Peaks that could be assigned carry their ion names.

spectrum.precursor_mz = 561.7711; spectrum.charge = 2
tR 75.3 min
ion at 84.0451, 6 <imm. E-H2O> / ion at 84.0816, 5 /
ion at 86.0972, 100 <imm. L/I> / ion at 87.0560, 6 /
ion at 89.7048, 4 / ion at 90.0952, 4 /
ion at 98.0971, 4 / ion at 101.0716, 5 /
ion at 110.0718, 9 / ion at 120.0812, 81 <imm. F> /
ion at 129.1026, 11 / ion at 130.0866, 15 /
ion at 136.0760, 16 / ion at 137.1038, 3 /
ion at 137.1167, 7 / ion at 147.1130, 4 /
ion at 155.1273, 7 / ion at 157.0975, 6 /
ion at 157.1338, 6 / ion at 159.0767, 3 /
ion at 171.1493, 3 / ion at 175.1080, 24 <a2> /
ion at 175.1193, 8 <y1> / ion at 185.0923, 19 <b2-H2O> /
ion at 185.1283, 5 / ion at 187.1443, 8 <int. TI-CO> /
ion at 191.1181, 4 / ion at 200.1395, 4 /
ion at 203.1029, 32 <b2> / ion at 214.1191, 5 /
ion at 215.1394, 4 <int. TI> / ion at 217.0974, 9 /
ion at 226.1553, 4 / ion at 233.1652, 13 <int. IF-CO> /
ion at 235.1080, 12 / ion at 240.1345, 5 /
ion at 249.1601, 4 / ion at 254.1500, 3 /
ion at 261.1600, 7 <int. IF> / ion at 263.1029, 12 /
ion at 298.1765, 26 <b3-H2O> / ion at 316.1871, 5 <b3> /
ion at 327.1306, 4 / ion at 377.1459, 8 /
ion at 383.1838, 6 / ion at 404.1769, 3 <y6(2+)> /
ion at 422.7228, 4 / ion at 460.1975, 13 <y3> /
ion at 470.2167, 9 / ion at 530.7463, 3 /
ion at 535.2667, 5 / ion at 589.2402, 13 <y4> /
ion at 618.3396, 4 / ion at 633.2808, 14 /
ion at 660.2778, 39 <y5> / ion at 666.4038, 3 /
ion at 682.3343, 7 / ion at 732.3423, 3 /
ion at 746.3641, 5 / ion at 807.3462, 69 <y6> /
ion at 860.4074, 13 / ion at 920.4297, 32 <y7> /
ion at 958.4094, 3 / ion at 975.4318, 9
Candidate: TTIFAEGC(+125.05)R - 90%
PTMs: N-ethylmaleimide on C8
Elemental formula: C48H75N13O16S
Monoisotopic mass: 1121.5175 Da
Error: +9.0 ppm
Cleavages seen: 6 of 8
Protein match: Electron transfer flavoprotein-ubiquinone oxidoreductase (Etf-QO, Q7JWF1)
Taxon: Drosophila melanogaster
Precursor neutral mass: 1121.528 Da
Stretches of unproven order: G7-C8

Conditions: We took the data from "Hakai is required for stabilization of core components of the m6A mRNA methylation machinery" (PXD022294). The biological material was derived from Drosophila melanogaster. Experimental condition: strain: S2R+; material: cells; silac mix: Hakai knockdown (heavy) vs lacZ control knockdown (light), forward. The enzyme used for digestion was trypsin. Run on Q Exactive Plus, fragmented with HCD.